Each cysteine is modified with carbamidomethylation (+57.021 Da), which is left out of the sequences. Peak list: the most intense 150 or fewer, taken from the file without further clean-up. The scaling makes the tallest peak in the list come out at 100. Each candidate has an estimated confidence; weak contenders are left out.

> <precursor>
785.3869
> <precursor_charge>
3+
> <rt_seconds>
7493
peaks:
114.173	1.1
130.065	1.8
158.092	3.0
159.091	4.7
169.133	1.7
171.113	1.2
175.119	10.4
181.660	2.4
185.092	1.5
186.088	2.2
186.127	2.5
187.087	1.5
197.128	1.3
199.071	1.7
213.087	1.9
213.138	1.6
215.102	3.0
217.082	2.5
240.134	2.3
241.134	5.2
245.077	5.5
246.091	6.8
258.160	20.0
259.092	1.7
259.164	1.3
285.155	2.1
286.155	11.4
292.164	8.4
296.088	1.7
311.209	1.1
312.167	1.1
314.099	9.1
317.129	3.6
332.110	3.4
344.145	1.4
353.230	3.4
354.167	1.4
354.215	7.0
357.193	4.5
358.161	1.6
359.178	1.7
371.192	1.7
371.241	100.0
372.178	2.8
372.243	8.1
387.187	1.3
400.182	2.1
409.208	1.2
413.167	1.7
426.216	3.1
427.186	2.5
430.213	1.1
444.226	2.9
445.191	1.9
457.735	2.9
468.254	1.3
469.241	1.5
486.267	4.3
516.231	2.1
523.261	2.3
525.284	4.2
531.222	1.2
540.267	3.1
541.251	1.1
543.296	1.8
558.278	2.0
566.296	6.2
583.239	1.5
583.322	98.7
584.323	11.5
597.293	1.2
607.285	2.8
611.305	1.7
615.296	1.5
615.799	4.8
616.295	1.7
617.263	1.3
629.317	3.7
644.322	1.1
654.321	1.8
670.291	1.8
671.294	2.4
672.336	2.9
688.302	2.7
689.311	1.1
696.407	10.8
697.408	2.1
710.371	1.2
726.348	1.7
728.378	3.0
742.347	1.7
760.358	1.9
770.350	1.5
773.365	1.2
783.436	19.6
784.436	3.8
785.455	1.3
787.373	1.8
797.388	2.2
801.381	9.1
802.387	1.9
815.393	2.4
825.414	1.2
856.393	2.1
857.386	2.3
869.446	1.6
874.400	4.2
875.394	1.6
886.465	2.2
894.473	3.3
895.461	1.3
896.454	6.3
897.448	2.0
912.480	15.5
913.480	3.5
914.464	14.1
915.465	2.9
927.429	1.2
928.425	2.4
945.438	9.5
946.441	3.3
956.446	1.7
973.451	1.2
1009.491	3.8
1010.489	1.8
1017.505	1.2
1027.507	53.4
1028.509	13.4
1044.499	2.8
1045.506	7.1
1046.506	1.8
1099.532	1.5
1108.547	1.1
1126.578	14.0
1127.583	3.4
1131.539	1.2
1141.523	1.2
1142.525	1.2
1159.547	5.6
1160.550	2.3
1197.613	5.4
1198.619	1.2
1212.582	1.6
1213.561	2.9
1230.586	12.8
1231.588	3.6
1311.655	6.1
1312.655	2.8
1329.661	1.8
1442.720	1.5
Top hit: none found

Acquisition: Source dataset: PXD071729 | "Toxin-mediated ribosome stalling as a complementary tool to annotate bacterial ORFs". Sample organism: Mycobacterium tuberculosis H37Rv. Enzymatic digestion was performed using trypsin. MS/MS acquired on Orbitrap Eclipse.